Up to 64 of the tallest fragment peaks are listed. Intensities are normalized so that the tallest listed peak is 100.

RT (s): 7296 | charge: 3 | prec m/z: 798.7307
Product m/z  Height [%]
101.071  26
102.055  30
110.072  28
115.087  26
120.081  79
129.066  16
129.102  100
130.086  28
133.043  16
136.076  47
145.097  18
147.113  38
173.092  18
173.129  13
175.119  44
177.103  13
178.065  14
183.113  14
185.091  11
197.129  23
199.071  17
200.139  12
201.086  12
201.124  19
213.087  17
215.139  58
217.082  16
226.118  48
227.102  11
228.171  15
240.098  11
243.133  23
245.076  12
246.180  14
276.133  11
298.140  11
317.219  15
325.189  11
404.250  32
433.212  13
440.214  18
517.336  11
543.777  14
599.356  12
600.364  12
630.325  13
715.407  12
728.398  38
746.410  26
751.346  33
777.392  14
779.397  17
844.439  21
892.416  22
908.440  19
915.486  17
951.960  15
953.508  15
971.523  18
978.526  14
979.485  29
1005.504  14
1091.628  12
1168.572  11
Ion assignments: y1 +K at 147.113; y2 +V at 246.180; y3 +A at 317.219; y4 +S at 404.250; y5 +I at 517.336; y7 +DM(ox) at 779.397; y8 +E at 908.440; y9 +A at 979.485; b2 +EI at 243.133; b6 at 746.410; b8 +PQ at 971.523; y1-18 at 129.102; y1-17 at 130.086; y2-18 at 228.171; y8-64 at 844.439; b5-18 at 599.356; b6-18 at 728.398; b8-18 at 953.508; a1 at 102.055; a2 at 215.139; prec-64(3+) at 777.392; int. PQV at 325.189; int. PQVD at 440.214; imm(Q) at 101.071; imm(F) at 120.081
Candidates:
* EIVKFEPQVDTEAEDM(ox)ISAVK: very high, 99%
Molecular formula: C104H168N24O38S; Neutral mass: 2393.170 Da; Stretches of unproven order: E1-I2, V3-E6, P7-Q8, V9-E12, D15-M16

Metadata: The sample was sourced from Homo sapiens. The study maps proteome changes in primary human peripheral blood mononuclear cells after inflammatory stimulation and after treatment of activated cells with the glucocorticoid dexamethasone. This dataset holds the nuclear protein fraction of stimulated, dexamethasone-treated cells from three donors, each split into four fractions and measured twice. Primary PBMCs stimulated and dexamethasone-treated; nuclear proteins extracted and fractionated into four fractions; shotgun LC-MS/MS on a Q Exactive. The sample: material: peripheral blood mononuclear cells; treatment: inflammatory stimulation plus dexamethasone; extract: nuclear proteins; method: Q Exactive LC-MS/MS. The peptides come from proteins digested with trypsin. Acquired with HCD fragmentation.